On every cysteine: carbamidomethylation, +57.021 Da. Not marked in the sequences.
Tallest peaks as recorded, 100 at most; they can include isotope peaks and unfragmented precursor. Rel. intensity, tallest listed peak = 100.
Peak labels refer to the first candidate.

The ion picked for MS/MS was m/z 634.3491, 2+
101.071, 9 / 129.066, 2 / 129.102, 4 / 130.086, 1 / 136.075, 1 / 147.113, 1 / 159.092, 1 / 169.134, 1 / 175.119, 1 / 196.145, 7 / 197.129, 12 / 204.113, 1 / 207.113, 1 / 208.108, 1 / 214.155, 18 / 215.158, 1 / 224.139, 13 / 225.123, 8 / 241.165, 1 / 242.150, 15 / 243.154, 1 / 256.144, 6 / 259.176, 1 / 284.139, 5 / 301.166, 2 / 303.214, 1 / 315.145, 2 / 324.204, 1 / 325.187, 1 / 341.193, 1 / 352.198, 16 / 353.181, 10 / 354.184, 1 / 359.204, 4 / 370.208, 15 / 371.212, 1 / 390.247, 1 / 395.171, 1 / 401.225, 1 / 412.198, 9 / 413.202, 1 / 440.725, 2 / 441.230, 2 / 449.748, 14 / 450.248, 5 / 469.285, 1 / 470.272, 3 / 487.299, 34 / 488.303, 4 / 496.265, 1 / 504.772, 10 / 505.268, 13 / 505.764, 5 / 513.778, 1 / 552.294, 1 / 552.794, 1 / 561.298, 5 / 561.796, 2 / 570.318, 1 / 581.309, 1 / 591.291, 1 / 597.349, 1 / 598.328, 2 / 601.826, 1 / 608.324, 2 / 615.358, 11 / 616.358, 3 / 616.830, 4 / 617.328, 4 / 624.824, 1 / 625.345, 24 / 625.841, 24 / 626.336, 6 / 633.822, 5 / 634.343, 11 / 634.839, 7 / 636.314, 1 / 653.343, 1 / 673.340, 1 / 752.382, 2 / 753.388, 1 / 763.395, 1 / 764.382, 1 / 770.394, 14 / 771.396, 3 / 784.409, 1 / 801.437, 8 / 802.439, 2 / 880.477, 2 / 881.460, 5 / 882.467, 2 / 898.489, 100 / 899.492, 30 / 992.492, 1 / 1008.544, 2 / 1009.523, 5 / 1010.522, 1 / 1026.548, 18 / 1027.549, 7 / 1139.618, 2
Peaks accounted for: y1 +K (147.11), y2 +R (303.21), y3 +S (390.25), y4 +P (487.30), y5 +Q (615.36), y6 +W (801.44), y6^2 (401.23), y7 +P (898.49), y7^2 (449.75), y8 +Q (1026.55), y8^2 (513.78), y9^2 +L (570.32), b2 +QL (242.15), b3 +Q (370.21), b5 +PW (653.34), b9^2 (561.30), y1-H2O (129.10), y1-NH3 (130.09), y4-H2O (469.29), y4-NH3 (470.27), y5-H2O (597.35), y5-NH3 (598.33), y6-NH3 (784.41), y7-H2O (880.48), y7-NH3 (881.46), y7-NH3^2 (441.23), y8-H2O (1008.54), y8-NH3 (1009.52), y8-H2O^2 (504.77), y8-NH3^2 (505.27), b2-H2O (224.14), b2-NH3 (225.12), b3-H2O (352.20), b3-NH3 (353.18), b5-NH3 (636.31), b6-H2O (763.40), b9-H2O^2 (552.29), a1 (101.07), a2 (214.16), parent-H2O^2 (625.35), internal PW-CO (256.14), internal PW (284.14), internal WQ (315.15), internal PSR (341.19), internal QPW (412.20), internal PWQPSR (752.38), W immonium (159.09), a2 M+1 (215.16), b2 M+1 (243.15), b3-NH3 M+1 (354.18), b3 M+1 (371.21), internal QPW M+1 (413.20), y7^2 M+1 (450.25), y4 M+1 (488.30), y8-NH3^2 M+1 (505.76), b9-H2O^2 M+1 (552.79), b9^2 M+1 (561.80), y5 M+1 (616.36), parent-H2O^2 M+1 (625.84), internal PWQPSR M+1 (753.39), y6 M+1 (802.44), y7-NH3 M+1 (882.47), y7 M+1 (899.49), y8-NH3 M+1 (1010.52), y8 M+1 (1027.55)
Suggested sequence: QLQPWQPSRK (confidence 0.99)
Mods: none
Chemical formula: C57H90N18O15
Error: +0.3 ppm
Neutral mass: 1266.684 Da
Order not shown by the fragments: none

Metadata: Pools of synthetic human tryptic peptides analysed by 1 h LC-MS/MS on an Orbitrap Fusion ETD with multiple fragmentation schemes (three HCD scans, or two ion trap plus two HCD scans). Sample conditions: run type: standard. Fragmented by HCD. These are synthetic peptides, not a digest.